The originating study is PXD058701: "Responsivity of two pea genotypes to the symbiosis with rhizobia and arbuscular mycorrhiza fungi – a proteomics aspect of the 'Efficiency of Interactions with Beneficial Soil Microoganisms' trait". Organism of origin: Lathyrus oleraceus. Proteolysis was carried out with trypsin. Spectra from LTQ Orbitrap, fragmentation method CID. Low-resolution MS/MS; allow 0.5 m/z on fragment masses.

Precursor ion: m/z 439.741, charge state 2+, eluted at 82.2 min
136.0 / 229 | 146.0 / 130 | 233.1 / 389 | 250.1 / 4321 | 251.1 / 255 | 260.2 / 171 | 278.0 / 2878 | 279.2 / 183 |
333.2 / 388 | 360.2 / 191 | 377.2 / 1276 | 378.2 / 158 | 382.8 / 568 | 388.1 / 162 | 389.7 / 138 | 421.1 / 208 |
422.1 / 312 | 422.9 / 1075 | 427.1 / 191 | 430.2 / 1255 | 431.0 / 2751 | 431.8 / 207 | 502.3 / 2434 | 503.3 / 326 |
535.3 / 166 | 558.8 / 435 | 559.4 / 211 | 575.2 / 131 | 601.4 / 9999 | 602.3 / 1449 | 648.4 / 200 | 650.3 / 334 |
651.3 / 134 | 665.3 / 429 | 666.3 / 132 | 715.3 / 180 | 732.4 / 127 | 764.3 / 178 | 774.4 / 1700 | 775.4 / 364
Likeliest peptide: NYVNQLK, high
Modifications: none
Formula: C39H63N11O12
Bond coverage: 3 of 6
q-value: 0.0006
From protein: SCP domain-containing protein (KIW84_015602, A0A9D5BR92)
Position in protein: 38-44
Protein's organism: Pisum sativum
Stretches of unproven order: N4-K7
Peaks accounted for:
  502.3 y4
  601.4 y5
  382.8 y6++
  278.0 b2
  377.2 b3
  250.1 a2
  431.0 precursor-H2O++
  136.0 Imm-Y
  378.2 b3 isotope
  503.3 y4 isotope